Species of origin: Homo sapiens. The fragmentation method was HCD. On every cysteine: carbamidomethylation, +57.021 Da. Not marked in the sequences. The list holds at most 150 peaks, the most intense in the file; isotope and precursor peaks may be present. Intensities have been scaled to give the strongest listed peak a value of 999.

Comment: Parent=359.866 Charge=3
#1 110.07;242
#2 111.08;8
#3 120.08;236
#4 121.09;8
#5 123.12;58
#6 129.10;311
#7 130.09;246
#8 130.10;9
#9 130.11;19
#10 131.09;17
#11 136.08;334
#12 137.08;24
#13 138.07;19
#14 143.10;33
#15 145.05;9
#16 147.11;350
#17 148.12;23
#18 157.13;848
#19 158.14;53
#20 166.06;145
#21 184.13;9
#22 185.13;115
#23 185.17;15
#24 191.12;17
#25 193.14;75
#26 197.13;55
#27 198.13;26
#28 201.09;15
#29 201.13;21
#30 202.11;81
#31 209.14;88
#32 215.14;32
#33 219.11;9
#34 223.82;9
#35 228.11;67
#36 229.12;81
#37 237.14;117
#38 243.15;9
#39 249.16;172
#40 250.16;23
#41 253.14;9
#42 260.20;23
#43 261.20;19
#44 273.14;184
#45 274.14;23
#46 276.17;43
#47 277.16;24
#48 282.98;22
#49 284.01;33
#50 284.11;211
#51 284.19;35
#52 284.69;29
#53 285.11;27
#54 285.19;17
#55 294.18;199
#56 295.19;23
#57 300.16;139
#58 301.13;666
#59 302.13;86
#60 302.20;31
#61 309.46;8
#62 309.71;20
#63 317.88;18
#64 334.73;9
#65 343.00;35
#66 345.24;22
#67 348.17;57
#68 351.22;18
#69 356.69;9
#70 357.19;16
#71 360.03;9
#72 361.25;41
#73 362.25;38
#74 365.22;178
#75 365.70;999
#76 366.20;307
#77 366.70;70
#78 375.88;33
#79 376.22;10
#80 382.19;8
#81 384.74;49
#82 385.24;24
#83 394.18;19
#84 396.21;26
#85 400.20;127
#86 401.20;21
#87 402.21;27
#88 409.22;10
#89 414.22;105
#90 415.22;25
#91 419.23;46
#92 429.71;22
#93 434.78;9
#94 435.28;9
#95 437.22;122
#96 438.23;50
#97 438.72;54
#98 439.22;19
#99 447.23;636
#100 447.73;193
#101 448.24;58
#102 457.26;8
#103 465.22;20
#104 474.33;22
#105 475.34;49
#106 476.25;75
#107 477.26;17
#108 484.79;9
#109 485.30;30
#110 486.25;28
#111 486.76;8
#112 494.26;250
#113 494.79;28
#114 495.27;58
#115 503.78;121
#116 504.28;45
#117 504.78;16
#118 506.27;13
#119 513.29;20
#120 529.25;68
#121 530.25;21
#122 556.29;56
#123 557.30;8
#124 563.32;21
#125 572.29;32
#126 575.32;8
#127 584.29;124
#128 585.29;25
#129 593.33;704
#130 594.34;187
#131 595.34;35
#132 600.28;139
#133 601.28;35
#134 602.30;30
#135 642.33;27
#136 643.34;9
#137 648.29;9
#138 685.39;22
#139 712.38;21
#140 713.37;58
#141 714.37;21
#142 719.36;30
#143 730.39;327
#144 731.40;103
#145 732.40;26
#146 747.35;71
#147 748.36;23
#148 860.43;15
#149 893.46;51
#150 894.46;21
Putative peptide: ALYHVEAFK, confident
Elemental formula: C52H76N12O13; Explained intensity: 78%; Bonds covered: 8 of 8; Source protein: Multiple inositol polyphosphate phosphatase 1 (MINPP1, Q9UNW1); Location: 245-253; Protein's organism: Homo sapiens; Stretches of unproven order: none
Interpreted peaks: 365.70 -> y6²⁺, 157.13 -> a2, 593.33 -> y5, 301.13 -> int. YH, 447.23 -> y7²⁺, 147.11 -> y1, 136.08 -> imm Y, 730.39 -> y6, 129.10 -> y1-H2O, 366.20 -> y6²⁺ iso1, 494.26 -> y4, 130.09 -> y1-NH3, 110.07 -> imm H, 120.08 -> imm F, 294.18 -> y2, 447.73 -> y7²⁺ iso1, 594.34 -> y5 iso1, 273.14 -> int. YH-CO, 365.22 -> y3, 300.16 -> int. VEA, 400.20 -> int. YHV, 437.22 -> int. HVEA, 503.78 -> y8²⁺, 237.14 -> int. HV, 185.13 -> b2, 414.22 -> int. LYH, 731.40 -> y6 iso1, 209.14 -> int. HV-CO, 302.13 -> int. YH iso1, 229.12 -> int. VE, 476.25 -> y4-H2O, 366.70 -> y6²⁺ iso2, 529.25 -> int. YHVE, 713.37 -> b6, 495.27 -> y4 iso1, 448.24 -> y7²⁺ iso2, 438.72 -> y7-NH3²⁺, 158.14 -> a2 iso1, 893.46 -> y7, 504.28 -> y8²⁺ iso1, 276.17 -> y2-H2O, 595.34 -> y5 iso2, 732.40 -> y6 iso2, 415.22 -> int. LYH iso1, 137.08 -> imm Y iso1, 277.16 -> y2-NH3, 295.19 -> y2 iso1, 148.12 -> y1 iso1, 274.14 -> int. YH-CO iso1, 530.25 -> int. YHVE iso1, 401.20 -> int. YHV iso1, 894.46 -> y7 iso1, 201.13 -> int. VE-CO, 712.38 -> y6-H2O, 714.37 -> b6 iso1, 513.29 -> int. LYHV, 439.22 -> y7-NH3²⁺ iso1, 130.11 -> y1-H2O iso1, 131.09 -> y1-NH3 iso1, 191.12 -> int. AF-CO, 477.26 -> y4-H2O iso1, 504.78 -> y8²⁺ iso2, 201.09 -> int. EA, 356.69 -> y6-H2O²⁺, 219.11 -> int. AF, 111.08 -> imm H iso1, 121.09 -> imm F iso1, 575.32 -> y5-H2O